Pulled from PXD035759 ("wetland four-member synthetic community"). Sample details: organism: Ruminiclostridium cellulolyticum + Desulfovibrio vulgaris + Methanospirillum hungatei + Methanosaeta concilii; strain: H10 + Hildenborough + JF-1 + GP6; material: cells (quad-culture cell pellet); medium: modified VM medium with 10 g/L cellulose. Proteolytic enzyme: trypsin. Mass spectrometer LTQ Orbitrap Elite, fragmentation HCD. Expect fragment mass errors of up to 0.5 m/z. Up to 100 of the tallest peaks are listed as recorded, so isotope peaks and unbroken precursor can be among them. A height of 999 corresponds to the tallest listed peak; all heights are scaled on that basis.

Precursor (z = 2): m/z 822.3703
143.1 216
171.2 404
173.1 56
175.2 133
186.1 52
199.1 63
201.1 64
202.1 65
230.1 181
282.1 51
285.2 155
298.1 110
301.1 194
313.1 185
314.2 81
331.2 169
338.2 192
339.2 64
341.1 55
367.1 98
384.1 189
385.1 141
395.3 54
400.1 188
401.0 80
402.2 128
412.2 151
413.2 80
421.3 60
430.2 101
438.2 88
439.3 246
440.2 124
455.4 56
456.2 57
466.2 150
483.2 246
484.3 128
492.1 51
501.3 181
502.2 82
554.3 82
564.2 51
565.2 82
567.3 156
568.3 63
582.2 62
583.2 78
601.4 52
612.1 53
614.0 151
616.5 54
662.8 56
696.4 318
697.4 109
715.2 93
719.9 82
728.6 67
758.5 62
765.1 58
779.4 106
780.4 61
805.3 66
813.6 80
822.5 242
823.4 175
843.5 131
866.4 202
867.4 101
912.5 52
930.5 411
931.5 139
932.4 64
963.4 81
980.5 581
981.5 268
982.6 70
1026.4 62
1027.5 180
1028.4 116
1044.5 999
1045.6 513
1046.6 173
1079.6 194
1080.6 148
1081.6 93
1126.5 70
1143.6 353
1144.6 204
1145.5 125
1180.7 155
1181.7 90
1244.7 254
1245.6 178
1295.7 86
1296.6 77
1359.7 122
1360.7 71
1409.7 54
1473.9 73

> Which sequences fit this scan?
VANDTVNSM(ox)EQTYR (99%)

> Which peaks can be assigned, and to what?
a2 at 143.1 | b2 at 171.2 | y1 at 175.2 | b3 at 285.2 | y2 at 338.2 | b4 at 400.1 | y3-18 at 421.3 | y3 at 439.3 | b5-18 at 483.2 | b5 at 501.3 | b5 M+1 at 502.2 | y4 at 567.3 | y4 M+1 at 568.3 | b6-18 at 582.2 | b6-17 at 583.2 | y5 at 696.4 | parent-18^2 at 813.6 | y6 at 843.5 | y7-18 at 912.5 | y7 at 930.5 | y7 M+1 at 931.5 | y8-18 at 1026.4 | y8 at 1044.5 | y8 M+1 at 1045.6 | y9-17 at 1126.5 | y9 at 1143.6 | y9 M+1 at 1144.6 | y10 at 1244.7 | y10 M+1 at 1245.6 | y11 at 1359.7 | y11 M+1 at 1360.7

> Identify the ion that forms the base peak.
m/z 1044.5 represents y8, namely the last 8 residues (NSMEQTYR), charge 1+.

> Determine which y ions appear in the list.
y1, y2, y3, y4, y5, y6, y7, y8, y9, y10 and y11.

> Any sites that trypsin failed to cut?
Zero missed sites.

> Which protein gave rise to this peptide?
Glycoside hydrolase family 18 (Ccel_1550, B8I276, Ruminiclostridium cellulolyticum), residues 24 to 37.